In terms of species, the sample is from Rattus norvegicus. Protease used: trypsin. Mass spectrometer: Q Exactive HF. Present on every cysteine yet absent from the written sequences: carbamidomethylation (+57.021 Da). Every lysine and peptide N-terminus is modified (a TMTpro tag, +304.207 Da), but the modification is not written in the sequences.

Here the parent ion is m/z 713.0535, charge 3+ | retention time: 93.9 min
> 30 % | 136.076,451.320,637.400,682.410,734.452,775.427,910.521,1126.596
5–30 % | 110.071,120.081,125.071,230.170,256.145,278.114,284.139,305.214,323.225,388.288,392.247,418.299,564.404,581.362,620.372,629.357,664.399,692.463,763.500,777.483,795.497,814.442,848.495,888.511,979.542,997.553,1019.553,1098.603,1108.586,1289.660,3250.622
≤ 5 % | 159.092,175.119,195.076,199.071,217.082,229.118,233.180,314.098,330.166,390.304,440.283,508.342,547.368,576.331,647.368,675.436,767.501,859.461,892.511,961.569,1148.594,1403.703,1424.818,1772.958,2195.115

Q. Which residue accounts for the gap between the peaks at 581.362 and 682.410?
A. The step is 101.048; threonine (T) has residue mass 101.048 and matches it.

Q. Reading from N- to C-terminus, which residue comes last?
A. Lysine (K).

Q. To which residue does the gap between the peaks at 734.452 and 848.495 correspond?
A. Gap: 114.043 | Match: asparagine (N) | Residue mass: 114.043

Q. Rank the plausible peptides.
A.
1. LYTIDSEYNPWK, almost certain

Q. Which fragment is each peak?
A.
451.320	y1
637.400	y2
734.452	y3
848.495	y4
418.299	b1
581.362	b2
682.410	b3
795.497	b4
910.521	b5
997.553	b6
1126.596	b7
1289.660	b8
1403.703	b9
620.372	y2-NH3
664.399	b3-H2O
777.483	b4-H2O
892.511	b5-H2O
979.542	b6-H2O
1108.586	b7-H2O
390.304	a1
767.501	a4
1098.603	a7
199.071	internal SE-H2O
217.082	internal SE
229.118	internal ID
256.145	internal PW-CO
278.114	internal YN
284.139	internal PW
330.166	internal TID
136.076	Imm-Y
159.092	Imm-W
305.214	whole tag

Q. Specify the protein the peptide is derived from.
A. E3 ubiquitin-protein ligase (Ubr3, D4A7F0), residues 1494 to 1505 (not unique: other genes encoding it, 1).

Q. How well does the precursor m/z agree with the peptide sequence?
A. Error in ppm: -0.1 (calculated m/z 713.0536).